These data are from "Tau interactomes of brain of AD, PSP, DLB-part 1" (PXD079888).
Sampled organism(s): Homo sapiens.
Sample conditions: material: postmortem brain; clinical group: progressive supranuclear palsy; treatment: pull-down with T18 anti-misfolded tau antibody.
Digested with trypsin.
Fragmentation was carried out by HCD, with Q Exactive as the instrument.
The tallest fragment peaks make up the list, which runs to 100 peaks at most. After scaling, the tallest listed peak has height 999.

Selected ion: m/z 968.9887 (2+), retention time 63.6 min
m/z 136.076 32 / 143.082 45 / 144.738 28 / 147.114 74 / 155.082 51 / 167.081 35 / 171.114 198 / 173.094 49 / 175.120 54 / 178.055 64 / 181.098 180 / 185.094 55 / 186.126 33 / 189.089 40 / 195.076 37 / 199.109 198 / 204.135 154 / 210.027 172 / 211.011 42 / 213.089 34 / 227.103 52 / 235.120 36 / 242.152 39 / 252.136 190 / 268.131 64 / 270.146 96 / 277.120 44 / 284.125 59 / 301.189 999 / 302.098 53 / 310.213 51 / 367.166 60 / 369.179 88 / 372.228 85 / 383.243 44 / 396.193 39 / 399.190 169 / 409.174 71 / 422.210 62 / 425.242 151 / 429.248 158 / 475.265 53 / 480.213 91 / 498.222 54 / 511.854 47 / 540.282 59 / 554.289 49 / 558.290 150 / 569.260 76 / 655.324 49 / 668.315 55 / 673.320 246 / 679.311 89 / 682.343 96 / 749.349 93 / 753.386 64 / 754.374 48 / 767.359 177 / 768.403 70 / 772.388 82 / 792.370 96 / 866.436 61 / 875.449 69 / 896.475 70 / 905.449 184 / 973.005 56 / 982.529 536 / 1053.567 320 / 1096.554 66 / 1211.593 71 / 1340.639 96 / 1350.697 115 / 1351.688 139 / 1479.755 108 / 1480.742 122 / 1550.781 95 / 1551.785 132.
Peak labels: y1 +K 147.114, y2 +G 204.135, y3 +P 301.189, y4 +A 372.228, y5 +G 429.248, y6 +E 558.290, y7 +D 673.320, y8 +V 772.388, y10 +PL 982.529, y11 +A 1053.567, y14 +D(-18.01)VT 1350.697, y15 +E 1479.755, y16 +A 1550.781, b2 +ST 189.089, y2-18 186.126, y6-18 540.282, y8-18 754.374, y18-17^2 866.436, b3-18 268.131, b4-18 369.179, b6-18 569.260, internal PG 155.082, internal TP-28 171.114, internal TA 173.094, internal TP-18 181.098, internal TP 199.109, internal PTA-18 252.136, internal PTA 270.146, internal DEG 302.098, internal PLV 310.213, internal PTAE 399.190, internal PLVD 425.242, internal PLVDE 554.289, y16 13C 1551.785
Candidate: STPTAED(-18.01)VTAPLVDEGAPGK
Confidence: 70%
Alternative assignments: STPTAEDVT(-18.01)APLVDEGAPGK (prob. 15%); none of these (prob. 15%)
Same sequence; the site is what is uncertain.
Protein match: Microtubule-associated protein tau (MAPT, P10636); Location: 68-87; Observed mass: 1935.963 Da